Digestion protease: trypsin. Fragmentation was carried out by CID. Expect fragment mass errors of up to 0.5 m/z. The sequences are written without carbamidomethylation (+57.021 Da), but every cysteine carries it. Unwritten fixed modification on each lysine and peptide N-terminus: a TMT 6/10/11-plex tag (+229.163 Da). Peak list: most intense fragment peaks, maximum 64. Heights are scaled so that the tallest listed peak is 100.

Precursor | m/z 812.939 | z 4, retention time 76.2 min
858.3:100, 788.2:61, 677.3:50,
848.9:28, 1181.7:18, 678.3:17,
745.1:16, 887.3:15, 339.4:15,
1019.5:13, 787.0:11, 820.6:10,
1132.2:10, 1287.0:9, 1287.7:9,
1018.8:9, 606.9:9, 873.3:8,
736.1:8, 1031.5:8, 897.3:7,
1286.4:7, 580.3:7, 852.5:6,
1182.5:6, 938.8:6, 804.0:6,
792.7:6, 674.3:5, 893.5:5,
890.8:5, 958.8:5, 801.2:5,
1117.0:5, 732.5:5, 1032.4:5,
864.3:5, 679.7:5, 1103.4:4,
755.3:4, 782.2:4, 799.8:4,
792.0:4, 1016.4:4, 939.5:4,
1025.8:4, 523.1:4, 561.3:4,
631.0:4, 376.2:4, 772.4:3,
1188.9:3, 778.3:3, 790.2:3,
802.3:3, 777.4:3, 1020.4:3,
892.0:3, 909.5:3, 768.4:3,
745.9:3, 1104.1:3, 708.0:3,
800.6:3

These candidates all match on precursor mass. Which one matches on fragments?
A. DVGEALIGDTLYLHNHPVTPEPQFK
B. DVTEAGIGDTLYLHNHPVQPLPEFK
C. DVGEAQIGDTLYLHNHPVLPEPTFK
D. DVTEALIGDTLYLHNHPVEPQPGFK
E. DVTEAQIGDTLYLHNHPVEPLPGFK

E fits best.

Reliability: 99%
Marked peaks: b21+++ = 858.3, b19+++ = 788.2, y4+ = 677.3, y13-NH3++ or y13-H2O++ = 848.9, b19++ = 1181.7, y4+ isotope = 678.3, b5+ or b18+++ = 745.1, y6+ = 887.3, y4++ = 339.4, b16++ = 1019.5, b20+++ = 820.6, y18++ = 1132.2, b21++ = 1287.0, y9++ = 606.9, b6+ = 873.3, y17+++ = 736.1, y3+ = 580.3, y14++ = 938.8, b4+ = 674.3, b14++ = 893.5, b18++ = 1117.0, y17++ = 1103.4, y7+ = 1016.4, y2+ = 523.1, y1+ = 376.2, y5-H2O+ = 772.4, b12++ = 768.4